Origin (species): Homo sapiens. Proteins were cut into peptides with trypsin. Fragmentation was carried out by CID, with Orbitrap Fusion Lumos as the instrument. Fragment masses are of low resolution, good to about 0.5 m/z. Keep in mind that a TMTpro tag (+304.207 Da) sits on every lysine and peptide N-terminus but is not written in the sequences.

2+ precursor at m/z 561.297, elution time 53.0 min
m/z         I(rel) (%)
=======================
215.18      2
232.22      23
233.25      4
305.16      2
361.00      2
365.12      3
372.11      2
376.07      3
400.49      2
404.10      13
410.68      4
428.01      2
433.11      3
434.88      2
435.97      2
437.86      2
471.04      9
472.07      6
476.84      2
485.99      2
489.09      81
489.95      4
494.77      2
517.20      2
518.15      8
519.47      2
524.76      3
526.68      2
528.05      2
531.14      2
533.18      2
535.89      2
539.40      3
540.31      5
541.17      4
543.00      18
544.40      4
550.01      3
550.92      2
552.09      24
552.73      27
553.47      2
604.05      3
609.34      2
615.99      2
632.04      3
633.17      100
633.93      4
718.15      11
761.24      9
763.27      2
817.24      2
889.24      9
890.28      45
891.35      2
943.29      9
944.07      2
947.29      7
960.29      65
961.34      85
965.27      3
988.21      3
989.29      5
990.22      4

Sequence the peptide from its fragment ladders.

The precursor appears at m/z 561.297 with charge 2+; its neutral mass is 1120.579 Da.

The y series is read from the C-terminus and starts from water plus a proton (19.018):
y ion 361.00: +341.98 = a gap that may be R + W (this step gives no order)
y ion 489.09: +128.09 = Q
y ion 604.05: +114.96 = D
y ion 718.15: +114.10 = N
Remainder from the last y ion to MH+: 403.44 = V with the terminal +304.21

From a start of one proton (1.007), the b ions read from the N-terminal end:
b1 404.10: +403.09 = V with the terminal +304.21
b2 518.15: +114.05 = N
b3 633.17: +115.02 = D
b4 761.24: +128.07 = Q
b5 890.28: +129.04 = E
b6 947.29: +57.01 = G
Last b -> MH+ - H2O (whole peptide): 156.29 = R

VNDQEGR is the matched peptide, and its calculated mass is 1120.580 Da.

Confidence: high
Interpreted peaks: 361.00 y3 | 489.09 y4 | 604.05 y5 | 718.15 y6 | 404.10 b1 | 518.15 b2 | 633.17 b3 | 761.24 b4 | 890.28 b5 | 947.29 b6 | 471.04 y4-H2O | 376.07 a1 | 552.09 prec-H2O(2+) | 489.95 y4 iso1 | 891.35 b5 iso1